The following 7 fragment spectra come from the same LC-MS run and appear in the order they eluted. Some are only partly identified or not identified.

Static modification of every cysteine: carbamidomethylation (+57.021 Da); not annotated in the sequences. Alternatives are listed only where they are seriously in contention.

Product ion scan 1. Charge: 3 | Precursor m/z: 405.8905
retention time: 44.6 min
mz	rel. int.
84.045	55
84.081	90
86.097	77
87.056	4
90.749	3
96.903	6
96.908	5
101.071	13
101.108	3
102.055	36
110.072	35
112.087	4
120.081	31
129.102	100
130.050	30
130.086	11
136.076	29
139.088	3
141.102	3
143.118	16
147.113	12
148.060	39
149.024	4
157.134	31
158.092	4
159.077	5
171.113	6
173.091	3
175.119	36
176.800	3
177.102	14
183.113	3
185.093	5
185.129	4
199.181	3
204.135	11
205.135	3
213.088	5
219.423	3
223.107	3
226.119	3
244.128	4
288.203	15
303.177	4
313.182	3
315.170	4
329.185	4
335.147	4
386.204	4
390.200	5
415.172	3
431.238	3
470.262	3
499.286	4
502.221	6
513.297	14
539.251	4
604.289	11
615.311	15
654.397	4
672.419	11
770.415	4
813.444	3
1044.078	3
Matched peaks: no assignments
Proposed sequence: unknown

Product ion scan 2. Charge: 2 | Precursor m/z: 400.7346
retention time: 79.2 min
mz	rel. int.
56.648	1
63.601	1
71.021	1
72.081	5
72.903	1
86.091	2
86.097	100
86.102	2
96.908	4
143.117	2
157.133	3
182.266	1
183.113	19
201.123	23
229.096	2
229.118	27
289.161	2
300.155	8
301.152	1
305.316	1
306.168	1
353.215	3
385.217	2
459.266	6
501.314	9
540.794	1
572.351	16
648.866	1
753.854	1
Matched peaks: no assignments
Proposed sequence: no confident match

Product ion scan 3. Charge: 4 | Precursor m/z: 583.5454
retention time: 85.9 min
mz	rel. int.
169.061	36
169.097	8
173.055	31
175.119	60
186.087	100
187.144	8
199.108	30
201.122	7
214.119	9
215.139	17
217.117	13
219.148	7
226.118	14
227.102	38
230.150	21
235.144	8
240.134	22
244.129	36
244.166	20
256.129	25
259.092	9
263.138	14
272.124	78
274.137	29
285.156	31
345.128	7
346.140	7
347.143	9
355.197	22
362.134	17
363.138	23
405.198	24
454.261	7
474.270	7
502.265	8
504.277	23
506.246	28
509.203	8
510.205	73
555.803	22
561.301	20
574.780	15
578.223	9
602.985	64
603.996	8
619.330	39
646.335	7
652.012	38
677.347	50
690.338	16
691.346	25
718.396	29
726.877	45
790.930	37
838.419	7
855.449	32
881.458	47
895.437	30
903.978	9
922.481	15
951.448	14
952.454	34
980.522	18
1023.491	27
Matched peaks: no assignments
Proposed sequence: unknown

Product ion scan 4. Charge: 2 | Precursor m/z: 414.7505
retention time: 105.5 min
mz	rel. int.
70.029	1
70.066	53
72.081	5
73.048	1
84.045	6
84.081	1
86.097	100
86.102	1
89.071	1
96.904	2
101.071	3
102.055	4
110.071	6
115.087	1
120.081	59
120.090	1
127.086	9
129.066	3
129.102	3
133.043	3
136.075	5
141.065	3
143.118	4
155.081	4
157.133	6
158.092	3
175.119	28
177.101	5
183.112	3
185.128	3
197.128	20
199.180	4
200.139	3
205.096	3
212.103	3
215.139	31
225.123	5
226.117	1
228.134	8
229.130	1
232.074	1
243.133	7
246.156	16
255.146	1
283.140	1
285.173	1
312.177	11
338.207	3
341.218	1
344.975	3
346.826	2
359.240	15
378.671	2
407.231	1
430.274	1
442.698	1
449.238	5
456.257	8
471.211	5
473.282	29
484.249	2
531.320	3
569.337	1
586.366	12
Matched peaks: 84.045 [imm(E-H2O)], 86.097 [imm(L/I)], 102.055 [a1], 157.133 [internal-LA-CO], 158.092 [y1-NH3], 175.119 [y1], 185.128 [internal-LA], 200.139 [internal-LN-CO], 215.139 [a2], 225.123 [b2-H2O], 228.134 [internal-LN], 229.130 [y2-NH3], 243.133 [b2], 246.156 [y2], 285.173 [y5-NH3 2+], 338.207 [b3-H2O], 341.218 [internal-LLN], 359.240 [y3], 456.257 [y4-NH3], 473.282 [y4], 569.337 [y5-NH3], 586.366 [y5]
Proposed sequence: ELLNLAR (0.85)
Theoretical neutral mass: 827.4865 Da
Backbone bonds with an ion: 5 of 6

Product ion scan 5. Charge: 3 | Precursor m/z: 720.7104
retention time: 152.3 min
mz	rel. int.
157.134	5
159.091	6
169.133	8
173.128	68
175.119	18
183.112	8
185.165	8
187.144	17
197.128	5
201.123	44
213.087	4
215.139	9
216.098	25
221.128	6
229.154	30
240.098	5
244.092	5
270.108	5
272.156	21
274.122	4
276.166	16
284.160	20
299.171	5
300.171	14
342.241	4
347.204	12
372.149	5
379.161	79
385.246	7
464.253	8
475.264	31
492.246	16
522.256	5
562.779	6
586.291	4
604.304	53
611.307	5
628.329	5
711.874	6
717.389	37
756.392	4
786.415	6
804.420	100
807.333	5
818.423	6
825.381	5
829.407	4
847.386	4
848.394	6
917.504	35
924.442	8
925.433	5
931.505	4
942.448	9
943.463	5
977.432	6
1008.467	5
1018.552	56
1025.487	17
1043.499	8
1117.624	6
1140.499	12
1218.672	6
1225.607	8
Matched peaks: no assignments
Proposed sequence: not identified

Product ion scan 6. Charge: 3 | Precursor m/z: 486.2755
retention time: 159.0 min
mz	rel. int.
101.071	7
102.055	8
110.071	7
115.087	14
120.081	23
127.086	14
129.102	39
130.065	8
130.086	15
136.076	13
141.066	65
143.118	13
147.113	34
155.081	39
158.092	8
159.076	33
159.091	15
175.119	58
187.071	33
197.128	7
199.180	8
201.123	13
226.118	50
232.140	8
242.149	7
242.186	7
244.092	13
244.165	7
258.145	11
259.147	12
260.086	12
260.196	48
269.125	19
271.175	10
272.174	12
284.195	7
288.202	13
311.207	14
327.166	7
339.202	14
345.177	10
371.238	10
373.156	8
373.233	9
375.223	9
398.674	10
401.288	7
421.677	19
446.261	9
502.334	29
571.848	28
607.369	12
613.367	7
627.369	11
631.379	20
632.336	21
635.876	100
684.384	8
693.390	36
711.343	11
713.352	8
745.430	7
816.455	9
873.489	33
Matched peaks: no assignments
Proposed sequence: unassigned

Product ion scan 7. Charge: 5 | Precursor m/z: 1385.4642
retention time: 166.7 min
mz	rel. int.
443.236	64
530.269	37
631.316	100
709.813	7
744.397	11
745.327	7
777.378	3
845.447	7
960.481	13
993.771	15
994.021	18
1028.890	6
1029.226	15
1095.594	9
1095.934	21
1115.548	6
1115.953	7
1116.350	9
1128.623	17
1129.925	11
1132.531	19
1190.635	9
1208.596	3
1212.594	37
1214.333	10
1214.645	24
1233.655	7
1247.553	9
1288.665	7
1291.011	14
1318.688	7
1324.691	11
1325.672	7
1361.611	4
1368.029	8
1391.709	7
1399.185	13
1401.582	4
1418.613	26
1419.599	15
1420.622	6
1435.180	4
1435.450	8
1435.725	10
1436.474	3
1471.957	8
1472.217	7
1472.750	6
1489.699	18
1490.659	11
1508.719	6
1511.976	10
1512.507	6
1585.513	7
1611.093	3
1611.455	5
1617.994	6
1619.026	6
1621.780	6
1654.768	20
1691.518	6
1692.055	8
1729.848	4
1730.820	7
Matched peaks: no assignments
Proposed sequence: none found

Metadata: The material is from Phormidium sp. OSCR. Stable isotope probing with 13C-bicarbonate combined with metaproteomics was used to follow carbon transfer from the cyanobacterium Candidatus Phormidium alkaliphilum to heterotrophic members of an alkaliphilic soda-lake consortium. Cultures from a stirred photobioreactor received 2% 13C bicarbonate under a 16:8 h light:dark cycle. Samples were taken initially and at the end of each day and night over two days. The sample: material: cell pellet; treatment: 13C-bicarbonate (2% 13C); setting: stirred photobioreactor, 16:8 h light:dark. The proteins underwent trypsin digestion. Fragmentation by HCD; spectra measured on Q Exactive.